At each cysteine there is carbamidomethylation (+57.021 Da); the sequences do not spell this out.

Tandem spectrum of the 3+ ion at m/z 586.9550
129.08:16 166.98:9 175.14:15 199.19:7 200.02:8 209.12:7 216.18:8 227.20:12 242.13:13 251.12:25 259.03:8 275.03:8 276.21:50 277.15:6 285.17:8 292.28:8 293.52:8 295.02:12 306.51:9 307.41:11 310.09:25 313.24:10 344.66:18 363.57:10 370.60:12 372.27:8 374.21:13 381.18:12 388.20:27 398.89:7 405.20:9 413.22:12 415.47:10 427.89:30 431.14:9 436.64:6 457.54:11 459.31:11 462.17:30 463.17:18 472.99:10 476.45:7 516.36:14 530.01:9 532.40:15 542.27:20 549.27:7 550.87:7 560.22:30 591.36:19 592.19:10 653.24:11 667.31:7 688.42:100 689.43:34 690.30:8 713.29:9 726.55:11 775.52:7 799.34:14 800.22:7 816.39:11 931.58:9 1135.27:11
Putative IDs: {"IHHATPSQAQPEGETR": "99%"}
Chemical formula: C73H115N25O26; Matched intensity: 51%; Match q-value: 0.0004
Explained peaks:
175.14,y1
251.12,b2
276.21,y2
344.66,y6(2+)
388.20,b3
405.20,y3
427.89,b8-H2O(2+)
436.64,b8(2+)
459.31,b4
462.17,y4
542.27,b5-H2O
549.27,y15(3+)
560.22,b5
591.36,y5
592.19,y5 13C
688.42,y6
689.43,y6 13C
799.34,y7-NH3
800.22,y7-NH3 13C
816.39,y7

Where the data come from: Sample species: Rattus norvegicus. enzyme=trypsin. What were the spectra measured on? Orbitrap Fusion. Fragment tolerance: 0.5 m/z.